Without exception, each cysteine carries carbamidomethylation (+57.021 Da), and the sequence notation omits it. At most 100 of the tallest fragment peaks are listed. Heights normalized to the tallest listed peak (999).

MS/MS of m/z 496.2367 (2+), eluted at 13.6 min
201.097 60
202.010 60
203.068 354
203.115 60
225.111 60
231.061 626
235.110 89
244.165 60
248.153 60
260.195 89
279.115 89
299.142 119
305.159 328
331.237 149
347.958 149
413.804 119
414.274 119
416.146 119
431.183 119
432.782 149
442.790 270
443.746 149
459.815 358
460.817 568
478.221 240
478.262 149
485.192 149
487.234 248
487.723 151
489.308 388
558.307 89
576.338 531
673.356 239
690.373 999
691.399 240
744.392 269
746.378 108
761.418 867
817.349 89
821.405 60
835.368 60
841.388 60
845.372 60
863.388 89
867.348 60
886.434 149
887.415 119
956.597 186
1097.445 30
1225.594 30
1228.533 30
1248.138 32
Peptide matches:
#1 DDANSGTAIK: very high, 99%
Mods: none
Elemental formula: C39H66N12O18
Calculated monoisotopic mass: 990.4618 Da
Cleavages seen: 7 of 9
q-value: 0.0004
Neutral mass: 990.459 Da
Peak annotations: 203.068 is a2, 231.061 is b2, 260.195 is y2, 331.237 is y3, 414.274 is y4-18, 416.146 is b4, 487.234 is precursor-18^2, 487.723 is precursor-17^2, 489.308 is y5, 576.338 is y6, 673.356 is y7-17, 690.373 is y7, 744.392 is y8-17, 761.418 is y8, 845.372 is b9

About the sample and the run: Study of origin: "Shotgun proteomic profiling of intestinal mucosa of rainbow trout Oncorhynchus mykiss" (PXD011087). Sample from Oncorhynchus mykiss. Conditions of this sample: material: posterior intestinal mucosa; treatment: mock exposure (sterile tryptic soya broth); time: 3 days post exposure; extract: FASP tryptic digest. Digestion protease: trypsin. Tandem mass spectra were obtained on TripleTOF 5600.